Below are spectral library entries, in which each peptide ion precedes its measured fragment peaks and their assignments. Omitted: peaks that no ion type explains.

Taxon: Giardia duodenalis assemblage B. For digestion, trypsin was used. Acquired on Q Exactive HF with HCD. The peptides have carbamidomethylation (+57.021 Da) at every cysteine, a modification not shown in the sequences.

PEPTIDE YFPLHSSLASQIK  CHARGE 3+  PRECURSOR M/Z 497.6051
110.07 17 immonium H / 120.08 26 immonium F / 129.10 5 y1-H2O / 130.09 4 y1-NH3 / 136.08 100 immonium Y / 147.11 6 y1 / 225.10 4 internal HS / 251.15 2 internal LH
260.20 3 y2 / 283.14 40 a2 / 311.14 5 b2 / 348.20 5 internal PLH / 475.29 3 y4 / 476.76 10 y9-H2O²⁺ / 485.77 26 y9²⁺ / 533.31 2 y10-H2O²⁺
542.31 3 y10²⁺ / 546.32 5 y5 / 581.83 3 y11-H2O²⁺ / 590.84 12 y11²⁺ / 664.37 2 y12²⁺ / 746.45 6 y7 / 833.47 16 y8 / 970.54 6 y9
ID confidence: 0.99

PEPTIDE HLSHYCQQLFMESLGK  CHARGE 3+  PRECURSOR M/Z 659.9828
136.08 100 immonium Y / 147.11 37 y1 / 186.12 15 y2-H2O / 204.13 48 y2 / 223.16 32 a2 / 251.15 36 b2 / 257.12 24 internal QQ / 317.22 18 y3
319.66 14 b5²⁺ / 399.67 38 b6²⁺ / 404.25 29 y4 / 463.70 37 b7²⁺ / 475.24 31 b4 / 519.22 26 b8-NH3²⁺ / 527.73 80 b8²⁺ / 533.29 28 y5
584.27 40 b9²⁺ / 638.30 30 b5 / 657.80 23 b10²⁺ / 664.33 40 y6 / 811.40 68 y7 / 924.49 32 y8 / 926.39 20 b7
ID confidence: 0.99

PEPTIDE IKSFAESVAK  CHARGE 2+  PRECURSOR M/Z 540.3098
84.05 6 immonium E-H2O / 84.08 31 immonium K-NH3 / 86.10 44 immonium L/I / 101.11 2 immonium K / 102.06 8 immonium E / 120.08 21 immonium F / 129.10 100 y1-H2O / 130.09 9 y1-NH3
147.11 14 y1 / 201.12 4 y2-NH3 / 218.15 4 y2 / 242.19 7 b2 / 404.25 3 y4 / 483.76 7 y9²⁺ / 604.33 3 y6 / 751.40 3 y7
838.43 23 y8
ID confidence: 0.99

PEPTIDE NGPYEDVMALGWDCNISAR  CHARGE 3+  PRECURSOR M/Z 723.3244
157.13 13 internal AL-CO / 159.09 86 immonium W / 175.12 27 y1 / 185.13 16 internal AL / 201.12 12 internal IS / 242.15 19 internal ALG / 244.11 19 internal GW / 246.16 15 y2
333.19 43 y3 / 428.26 15 y4-H2O / 446.27 17 y4 / 502.71 8 y8-NH3²⁺ / 505.19 13 internal PYED / 560.32 21 y5 / 676.25 9 b6 / 720.35 66 y6
757.31 9 b7-H2O / 758.29 16 b7-NH3 / 775.33 19 b7 / 835.37 96 y7 / 906.36 14 b8 / 960.37 17 b9-NH3 / 977.40 14 b9 / 1021.45 41 y8
1078.47 100 y9 / 1191.55 16 y10
ID confidence: 0.99

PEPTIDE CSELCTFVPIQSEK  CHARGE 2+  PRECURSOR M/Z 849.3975
120.08 6 immonium F / 129.10 14 y1-H2O / 130.09 4 y1-NH3 / 133.04 10 a1 / 147.11 7 y1 / 217.08 4 internal SE / 220.07 7 a2 / 230.06 11 b2-H2O
242.15 4 internal IQ / 248.07 21 b2 / 249.12 4 internal TF / 258.15 3 y2-H2O / 262.09 4 internal CT / 330.17 3 internal SEL / 339.20 9 internal PIQ / 359.10 26 b3-H2O
363.19 12 y3 / 377.11 47 b3 / 409.15 4 internal CTF / 426.24 4 internal PIQS / 462.20 5 a4 / 472.19 3 b4-H2O / 474.22 4 y4-NH3 / 490.20 15 b4
491.25 11 y4 / 555.28 4 internal PIQSE / 683.37 5 y6-H2O / 701.38 100 y6 / 800.45 20 y7 / 947.52 16 y8 / 1048.57 26 y9 / 1208.60 28 y10
1321.68 13 y11
ID confidence: 0.99